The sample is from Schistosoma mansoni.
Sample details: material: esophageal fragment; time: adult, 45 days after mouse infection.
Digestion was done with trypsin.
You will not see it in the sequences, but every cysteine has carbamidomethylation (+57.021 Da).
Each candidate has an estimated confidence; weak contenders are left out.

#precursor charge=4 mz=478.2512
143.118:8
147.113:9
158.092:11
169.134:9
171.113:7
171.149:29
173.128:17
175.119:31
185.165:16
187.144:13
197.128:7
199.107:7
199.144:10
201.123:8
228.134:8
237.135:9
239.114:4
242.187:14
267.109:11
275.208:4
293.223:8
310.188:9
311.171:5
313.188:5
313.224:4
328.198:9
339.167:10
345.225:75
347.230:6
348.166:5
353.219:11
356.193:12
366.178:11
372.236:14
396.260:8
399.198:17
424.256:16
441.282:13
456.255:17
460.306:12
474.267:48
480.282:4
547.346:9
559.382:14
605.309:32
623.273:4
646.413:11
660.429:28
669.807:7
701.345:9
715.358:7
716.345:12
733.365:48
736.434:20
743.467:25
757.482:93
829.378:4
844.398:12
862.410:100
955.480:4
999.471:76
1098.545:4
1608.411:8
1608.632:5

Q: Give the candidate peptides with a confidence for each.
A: LKAQLEEVHEQMEGLR
Match probability: 0.99

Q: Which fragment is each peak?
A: 143.118 = internal GL-CO, 158.092 = y1-NH3, 171.113 = internal GL, 175.119 = y1, 237.135 = internal VH, 239.114 = internal HE-CO, 242.187 = b2, 267.109 = internal HE, 313.188 = internal AQL, 313.224 = b3, 328.198 = y3-NH3, 345.225 = y3, 348.166 = internal EVH-H2O, 366.178 = internal EVH, 424.256 = b4-NH3, 441.282 = b4, 456.255 = y4-H2O, 474.267 = y4, 605.309 = y5, 669.807 = y11-H2O++, 715.358 = y6-H2O, 716.345 = y6-NH3, 733.365 = y6, 844.398 = y7-H2O, 862.410 = y7, 999.471 = y8, 1098.545 = y9